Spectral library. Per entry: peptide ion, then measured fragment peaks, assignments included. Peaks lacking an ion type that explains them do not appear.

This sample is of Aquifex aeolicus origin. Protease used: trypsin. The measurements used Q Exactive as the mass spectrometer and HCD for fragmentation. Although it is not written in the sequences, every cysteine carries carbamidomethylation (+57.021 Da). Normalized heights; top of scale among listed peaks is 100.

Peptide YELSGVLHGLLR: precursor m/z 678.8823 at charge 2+
173.128	82	int(LS-28)
175.119	37	y(1)
201.123	31	int(LS)
223.155	10	int(LH-28)
251.150	11	int(LH)
265.118	72	a(2)
293.113	90	b(2)
406.198	12	b(3)
432.775	9	y(8)^2
458.308	33	y(4)
476.291	27	y(9)^2
532.833	35	y(10)^2
595.369	48	y(5)
597.354	9	y(11)^2
649.325	9	b(6)
708.451	60	y(6)
807.522	13	y(7)
864.541	53	y(8)
951.574	100	y(9)
1064.659	66	y(10)
Probability correct: 99%